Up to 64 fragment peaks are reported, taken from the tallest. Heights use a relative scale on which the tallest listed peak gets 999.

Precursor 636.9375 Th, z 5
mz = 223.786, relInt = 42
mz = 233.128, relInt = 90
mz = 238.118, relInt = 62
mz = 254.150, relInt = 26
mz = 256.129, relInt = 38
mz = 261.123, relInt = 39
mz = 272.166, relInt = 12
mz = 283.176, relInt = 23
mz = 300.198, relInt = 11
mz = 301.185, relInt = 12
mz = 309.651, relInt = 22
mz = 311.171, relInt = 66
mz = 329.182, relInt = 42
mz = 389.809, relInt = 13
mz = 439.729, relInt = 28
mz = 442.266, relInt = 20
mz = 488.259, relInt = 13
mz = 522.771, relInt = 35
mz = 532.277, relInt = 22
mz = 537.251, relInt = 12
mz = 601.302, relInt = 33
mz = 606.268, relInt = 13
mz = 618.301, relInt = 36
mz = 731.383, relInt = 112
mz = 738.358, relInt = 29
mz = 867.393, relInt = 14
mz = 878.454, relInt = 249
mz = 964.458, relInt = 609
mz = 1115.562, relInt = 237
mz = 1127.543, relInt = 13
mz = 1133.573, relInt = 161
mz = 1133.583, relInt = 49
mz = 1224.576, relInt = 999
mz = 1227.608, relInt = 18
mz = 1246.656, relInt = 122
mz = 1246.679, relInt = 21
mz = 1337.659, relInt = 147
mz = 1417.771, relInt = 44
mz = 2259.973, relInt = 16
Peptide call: HTHLEIFPSAILGVGASIIPYPEHNQSPR
Chance of being right: 0.90
Chemical formula: C145H222N40O41
Calculated monoisotopic mass: 3179.6516 Da
Precursor mass error: -0.2 ppm
Bonds covered: 13 of 28
Protein's organism: Nitrososphaera viennensis
Neutral mass: 3179.651 Da
Residues whose order the peaks leave open: H1-E5, S9-A10, L12-I18, N25-R29
Marked peaks:
233.128: internal PY-CO
238.118: internal PSA-H2O
256.129: internal PSA
261.123: internal PY
309.651: b5²⁺
329.182: internal GASI
439.729: b7²⁺
488.259: b8²⁺
522.771: b9-H2O²⁺
601.302: y5
618.301: b5
731.383: b6
738.358: y6
867.393: y7
878.454: b7
964.458: y8
1115.562: b10-H2O
1127.543: y9
1133.573: b10
1224.576: y10
1246.656: b11
1337.659: y11

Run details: The sample material stems from Nitrososphaera viennensis EN76. Conditions of this sample: strain: EN76; material: cells; treatment: copper limitation (TETA chelator); time: 13 days; extract: TRIzol protein extract. Enzyme: trypsin. Spectra from Q Exactive Plus. Multiply charged fragments may be listed at their singly charged m/z, since the data were charge-deconvoluted.